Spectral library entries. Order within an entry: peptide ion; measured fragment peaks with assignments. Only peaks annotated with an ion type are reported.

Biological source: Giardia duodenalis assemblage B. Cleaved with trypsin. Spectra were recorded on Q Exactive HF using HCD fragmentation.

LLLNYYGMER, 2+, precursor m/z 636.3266
102.055   30 <immonium E>
104.053   30 <immonium M>
136.076   88 <immonium Y>
175.119   152 <y_1>
199.180   999 <a_2>
227.175   632 <b_2>
228.136   91 <internal LN>
304.161   28 <y_2>
340.262   32 <b_3>
341.221   33 <internal LLN>
391.198   24 <internal LNY>
435.201   20 <y_3>
475.202   27 <y_4-NH3>
492.223   182 <y_4>
655.286   272 <y_5>
915.365   39 <y_7-NH3>
932.394   359 <y_7>
1027.466   45 <y_8-H2O>
1028.459   53 <y_8-NH3>
1045.477   469 <y_8>
1158.559   44 <y_9>
Assignment confidence: 99%

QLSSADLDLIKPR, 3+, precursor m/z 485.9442
101.071   159 <a_1>
131.082   167 <internal SA-CO>
141.066   227 <internal SA-H2O>
147.077   246 <internal SS-CO>
157.061   246 <internal SS-H2O>
159.076   212 <internal SA>
175.071   287 <internal SS>
175.119   326 <y_1>
187.071   59 <internal AD>
201.124   292 <internal LS>
214.155   554 <a_2>
224.140   217 <b_2-H2O>
225.124   257 <b_2-NH3>
229.119   292 <internal DL>
242.149   105 <b_2>
257.180   115 <y_4++>
272.172   912 <y_2>
274.104   245 <internal SAD>
311.175   72 <b_3-H2O>
312.156   89 <b_3-NH3>
313.720   327 <y_5++>
342.204   84 <internal LDL>
344.144   177 <internal DLD>
361.136   198 <internal SSAD>
371.235   218 <y_6++>
400.267   964 <y_3>
415.184   93 <internal ADLD>
427.777   518 <y_7++>
469.240   105 <b_5-H2O>
479.939   504 <precursor-H2O+++>
513.352   999 <y_4>
520.810   507 <y_9++>
564.327   342 <y_10++>
584.269   509 <b_6-H2O>
607.842   420 <y_11++>
626.434   690 <y_5>
697.348   69 <b_7-H2O>
741.461   797 <y_6>
812.376   551 <b_8-H2O>
854.544   261 <y_7>
925.460   93 <b_9-H2O>
969.570   231 <y_8>
1040.605   134 <y_9>
Assignment confidence: 99%

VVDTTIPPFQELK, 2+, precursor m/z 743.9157
120.081   89 <immonium F>
129.102   184 <y_1-H2O>
147.113   34 <y_1>
171.149   211 <a_2>
199.144   112 <b_2>
286.175   33 <a_3>
298.140   39 <internal VDT-H2O>
314.170   60 <b_3>
316.152   28 <internal VDT>
498.255   103 <b_5-H2O>
599.282   59 <internal PPFQE>
611.340   24 <b_6-H2O>
712.365   76 <internal PPFQEL>
761.425   64 <y_6>
858.472   999 <y_7>
971.564   87 <y_8>
1288.662   48 <y_11>
Assignment confidence: 90%